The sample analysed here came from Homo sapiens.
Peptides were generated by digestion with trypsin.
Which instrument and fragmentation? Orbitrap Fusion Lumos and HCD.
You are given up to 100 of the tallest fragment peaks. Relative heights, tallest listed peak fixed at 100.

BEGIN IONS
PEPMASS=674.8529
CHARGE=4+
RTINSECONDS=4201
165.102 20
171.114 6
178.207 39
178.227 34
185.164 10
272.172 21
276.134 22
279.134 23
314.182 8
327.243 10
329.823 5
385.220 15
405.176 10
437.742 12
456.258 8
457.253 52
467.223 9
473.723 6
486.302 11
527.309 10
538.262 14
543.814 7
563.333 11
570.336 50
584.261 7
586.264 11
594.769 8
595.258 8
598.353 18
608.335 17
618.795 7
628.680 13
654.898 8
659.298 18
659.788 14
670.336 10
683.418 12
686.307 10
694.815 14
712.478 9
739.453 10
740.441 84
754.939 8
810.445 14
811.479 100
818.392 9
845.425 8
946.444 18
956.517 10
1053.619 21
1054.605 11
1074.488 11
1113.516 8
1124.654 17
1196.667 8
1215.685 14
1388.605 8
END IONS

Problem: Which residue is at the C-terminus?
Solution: R, arginine.

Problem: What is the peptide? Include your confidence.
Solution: FQEYHIQQNEALAAK(+114.04)AGLLGQPR
Confidence: 0.99

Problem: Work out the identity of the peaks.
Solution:
y2	272.172
y4	457.253
y5	570.336
y6	683.418
y7	740.441
y8	811.479
y9	1053.619
y9^2+	527.309
y10	1124.654
y11^2+	598.353
y12^2+	654.898
y14^2+	754.939
b2	276.134
b3	405.176
b6	818.392
b7	946.444
b7^2+	473.723
b8	1074.488
b9^2+	594.769
b10^2+	659.298
b11	1388.605
b11^2+	694.815
b9-NH3^2+	586.264
b11-NH3^2+	686.307
internal-GL	171.114
internal-AK(+114.04)	314.182
internal-AAK(+114.04)	385.220
internal-AAK(+114.04)A	456.258

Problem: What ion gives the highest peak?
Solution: That's y8 at m/z 811.479, in other words the last 8 residues (AGLLGQPR), charge 1+.